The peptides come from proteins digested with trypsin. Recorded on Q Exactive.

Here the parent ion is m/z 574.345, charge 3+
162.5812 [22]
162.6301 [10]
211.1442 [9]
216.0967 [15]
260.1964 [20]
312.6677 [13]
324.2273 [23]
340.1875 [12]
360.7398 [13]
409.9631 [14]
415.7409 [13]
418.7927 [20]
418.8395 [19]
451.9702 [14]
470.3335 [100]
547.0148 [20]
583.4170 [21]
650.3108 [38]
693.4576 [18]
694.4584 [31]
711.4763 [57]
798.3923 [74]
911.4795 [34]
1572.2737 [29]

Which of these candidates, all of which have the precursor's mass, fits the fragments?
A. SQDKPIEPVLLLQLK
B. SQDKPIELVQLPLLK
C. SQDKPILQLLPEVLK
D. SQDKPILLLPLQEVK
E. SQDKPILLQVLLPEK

SQDKPIELVQLPLLK, choice B. The b and y ions that match come to 3 for A, 7 for B, 2 for C, 1 for D and 1 for E.

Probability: 0.99
Fragment assignments: y(2)+ +LK 260.1964 | y(4)+ +PL 470.3335 | y(5)+ +L 583.4170 | y(6)+ +Q 711.4763 | b(2)+ +SQ 216.0967 | b(7)+ 798.3923 | b(8)+ +L 911.4795 | int. PI 211.1442 | int. LPL 324.2273 | int. PIE 340.1875